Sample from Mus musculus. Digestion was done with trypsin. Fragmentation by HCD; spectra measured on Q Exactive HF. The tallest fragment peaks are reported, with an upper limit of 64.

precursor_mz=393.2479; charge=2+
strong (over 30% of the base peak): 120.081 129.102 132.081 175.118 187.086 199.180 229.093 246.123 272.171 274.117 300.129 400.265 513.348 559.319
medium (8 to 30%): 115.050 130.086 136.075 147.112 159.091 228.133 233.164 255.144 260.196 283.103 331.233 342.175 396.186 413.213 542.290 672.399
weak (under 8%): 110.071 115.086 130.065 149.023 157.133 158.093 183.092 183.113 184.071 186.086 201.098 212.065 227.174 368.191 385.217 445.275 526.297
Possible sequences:
1. LLNNAIK: weak
2. LINNAIK: weak
The I/L forms fit the peaks equally well.
Fragment annotation (best match): y1-H2O (129.102); y1-NH3 (130.086); y1 (147.112); a2 (199.180); b2 (227.174); y2 (260.196); NNA internal (300.129); y3 (331.233); LNN internal (342.175); LNNA internal (413.213); y4 (445.275); b5 (526.297); y5-NH3 (542.290); y5 (559.319); y6 (672.399)